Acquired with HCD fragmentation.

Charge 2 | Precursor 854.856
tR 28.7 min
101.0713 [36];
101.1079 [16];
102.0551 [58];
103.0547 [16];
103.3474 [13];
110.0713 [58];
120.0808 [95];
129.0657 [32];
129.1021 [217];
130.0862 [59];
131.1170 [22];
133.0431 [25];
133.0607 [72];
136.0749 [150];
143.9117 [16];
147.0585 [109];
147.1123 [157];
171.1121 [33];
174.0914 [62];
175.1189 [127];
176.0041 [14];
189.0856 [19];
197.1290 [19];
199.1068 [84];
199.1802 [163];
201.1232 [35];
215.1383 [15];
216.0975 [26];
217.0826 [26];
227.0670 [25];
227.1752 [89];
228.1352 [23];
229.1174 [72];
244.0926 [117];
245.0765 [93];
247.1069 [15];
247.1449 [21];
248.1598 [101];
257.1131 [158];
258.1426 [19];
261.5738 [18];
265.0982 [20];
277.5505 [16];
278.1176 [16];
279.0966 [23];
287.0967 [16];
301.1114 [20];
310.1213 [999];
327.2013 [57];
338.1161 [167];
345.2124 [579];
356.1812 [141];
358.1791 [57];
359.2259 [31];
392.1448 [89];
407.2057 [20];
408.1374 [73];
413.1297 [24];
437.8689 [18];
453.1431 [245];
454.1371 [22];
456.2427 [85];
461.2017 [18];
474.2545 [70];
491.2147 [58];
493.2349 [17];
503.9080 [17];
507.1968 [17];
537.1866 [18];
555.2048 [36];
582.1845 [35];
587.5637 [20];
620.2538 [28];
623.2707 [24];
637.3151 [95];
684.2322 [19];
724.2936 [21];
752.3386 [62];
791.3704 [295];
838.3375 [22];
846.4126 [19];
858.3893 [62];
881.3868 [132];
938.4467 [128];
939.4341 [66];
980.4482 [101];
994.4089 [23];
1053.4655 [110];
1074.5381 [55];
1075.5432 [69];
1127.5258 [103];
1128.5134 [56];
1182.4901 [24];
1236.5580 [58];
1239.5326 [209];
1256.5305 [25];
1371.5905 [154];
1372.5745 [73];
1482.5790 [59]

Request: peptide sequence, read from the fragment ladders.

The precursor has m/z 854.856 and charge 2+, which gives a neutral mass of 1707.697 Da.

Series: y; read from: C-terminus; start: water plus a proton (19.018):
y1 147.1123: +128.0945 = K
y2 248.1598: +101.0475 = T
y3 345.2124: +97.0526 = P
y4 474.2545: +129.0421 = E
y5 637.3151: +163.0606 = Y
y6 752.3386: +115.0235 = D
y7 881.3868: +129.0482 = E
y8 980.4482: +99.0614 = V
y9 1127.5258: +147.0776 = F
y11 1371.5905: +244.0647 = a gap that may be D + E (this step gives no order)
Last y -> MH+ (whole peptide): 337.11 = residues not identified by this step

From a start of one proton (1.007), the b ions read from the N-terminal end:
b(n) 338.1161: +337.1088 = residues not identified by this step
b(n) 453.1431: +115.0270 = D
b(n) 582.1845: +129.0414 = E

Reading, N- to C-terminus: (337.1088 Da)DEFVEDYEPTK (unresolved stretches are given as masses).

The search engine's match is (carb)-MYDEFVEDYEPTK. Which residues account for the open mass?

- (carb)-MY: calculated 337.110, observed 337.1088
Whole peptide: calculated 1707.697 Da, measured 1707.697.

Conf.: 0.99
Annotation: 310.1213 (a2); 345.2124 (y3); 453.1431 (b3); 129.1021 (y1-H2O); 1239.5326 (y10-NH3); 338.1161 (b2); 147.1123 (y1); 1371.5905 (y11); 136.0749 (imm Y); 881.3868 (y7); 147.0585 (a1); 1127.5258 (y9); 248.1598 (y2); 980.4482 (y8); 120.0808 (imm F); 637.3151 (y5); 245.0765 (int. DE); 392.1448 (int. DEF); 456.2427 (y4-H2O); 199.1068 (int. PT); 408.1374 (int. YDE); 229.1174 (int. VE); 474.2545 (y4); 752.3386 (y6); 130.0862 (y1-NH3); 102.0551 (imm E); 491.2147 (int. DEFV); 327.2013 (y3-H2O); 555.2048 (int. YDEF); 201.1232 (int. VE-CO); 582.1845 (b4); 171.1121 (int. PT-CO); 217.0826 (int. DE-CO); 227.0670 (int. DE-H2O); 279.0966 (int. YD); 247.1449 (int. FV); 101.1079 (imm K)